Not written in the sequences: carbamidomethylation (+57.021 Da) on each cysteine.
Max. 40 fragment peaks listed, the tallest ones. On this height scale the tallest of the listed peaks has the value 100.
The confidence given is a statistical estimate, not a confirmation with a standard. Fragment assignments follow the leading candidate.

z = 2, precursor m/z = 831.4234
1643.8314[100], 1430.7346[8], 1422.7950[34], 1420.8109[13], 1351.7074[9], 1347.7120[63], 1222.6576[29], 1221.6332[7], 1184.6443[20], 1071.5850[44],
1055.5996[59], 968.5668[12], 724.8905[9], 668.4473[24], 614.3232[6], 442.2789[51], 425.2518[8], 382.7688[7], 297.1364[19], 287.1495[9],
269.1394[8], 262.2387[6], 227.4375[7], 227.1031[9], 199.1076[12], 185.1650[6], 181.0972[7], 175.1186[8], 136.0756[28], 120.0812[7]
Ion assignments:
y1 +R: 175.1186
y4 +PLG: 442.2789
y6 +LL: 668.4473
y8 +HY: 968.5668
y9 +S: 1055.5996
y10 +E: 1184.6443
y11 +Y: 1347.7120
b11: 1430.7346
y4-NH3: 425.2518
b2-H2O: 297.1364
a2: 287.1495
Imm-Y: 136.0756
Best match: QWYESHYLLPLGR
Match probability: 99%
Elemental formula: C79H112N20O20; Calculated monoisotopic mass: 1660.8362 Da; Precursor mass error: -2.4 ppm; Bond coverage: 8 of 12; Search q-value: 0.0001; Neutral mass: 1660.832 Da; Order taken from the database: Q1-W2, H6-Y7, P10-L11

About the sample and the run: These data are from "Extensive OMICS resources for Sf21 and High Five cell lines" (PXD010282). The study covers Spodoptera frugiperda and Trichoplusia ni. Sample details: strain: High Five; material: cells; extract: tryptic peptides, high pH reversed-phase prefractionated; method: MaxQuant Andromeda peak list, HCD FTMS. The peptides result from digestion with trypsin. Charge deconvolution was applied to those fragments whose charge was readable.